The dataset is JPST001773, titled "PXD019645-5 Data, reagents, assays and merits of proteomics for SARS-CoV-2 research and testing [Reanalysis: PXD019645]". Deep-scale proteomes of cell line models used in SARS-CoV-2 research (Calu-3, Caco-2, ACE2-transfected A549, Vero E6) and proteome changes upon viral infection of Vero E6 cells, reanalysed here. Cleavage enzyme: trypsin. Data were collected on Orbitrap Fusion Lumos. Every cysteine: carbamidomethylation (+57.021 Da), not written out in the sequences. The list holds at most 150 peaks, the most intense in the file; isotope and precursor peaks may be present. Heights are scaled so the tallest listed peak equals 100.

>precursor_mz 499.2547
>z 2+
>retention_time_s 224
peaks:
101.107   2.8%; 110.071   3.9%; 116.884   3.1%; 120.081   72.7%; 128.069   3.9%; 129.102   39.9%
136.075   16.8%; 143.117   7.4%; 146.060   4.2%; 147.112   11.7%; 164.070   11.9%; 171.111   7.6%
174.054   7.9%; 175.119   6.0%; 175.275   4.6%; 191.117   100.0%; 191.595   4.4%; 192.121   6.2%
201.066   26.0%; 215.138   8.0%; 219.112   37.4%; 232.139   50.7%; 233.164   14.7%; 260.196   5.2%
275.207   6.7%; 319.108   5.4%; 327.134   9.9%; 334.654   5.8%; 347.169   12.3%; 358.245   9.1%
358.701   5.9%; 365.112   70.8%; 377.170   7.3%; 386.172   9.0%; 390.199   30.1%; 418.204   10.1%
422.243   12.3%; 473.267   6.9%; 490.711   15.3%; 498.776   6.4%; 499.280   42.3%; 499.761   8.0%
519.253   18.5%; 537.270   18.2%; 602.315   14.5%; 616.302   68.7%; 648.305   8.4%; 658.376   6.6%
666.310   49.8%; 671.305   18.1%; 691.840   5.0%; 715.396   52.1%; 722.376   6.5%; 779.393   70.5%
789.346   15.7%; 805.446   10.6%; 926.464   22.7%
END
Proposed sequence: AFLEDM[Oxidation]KK
Confidence: secure
Modified residues: oxidation on M6
Formula: C44H72N10O14S
Calculated monoisotopic mass: 996.4950 Da
Matched intensity: 53%
Bond coverage: 7 of 7
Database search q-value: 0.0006
Order not shown by the fragments: none
Identified fragments: [(101.107, "immonium K"), (120.081, "immonium F"), (129.102, "y1-18"), (147.112, "y1"), (191.117, "a2"), (192.121, "a2+i"), (219.112, "b2"), (275.207, "y2"), (358.245, "y3-64"), (390.199, "y6^2"), (422.243, "y3"), (473.267, "y4-64"), (519.253, "y4-18"), (537.270, "y4"), (602.315, "y5-64"), (648.305, "y5-18"), (666.310, "y5"), (715.396, "y6-64"), (779.393, "y6"), (926.464, "y7")]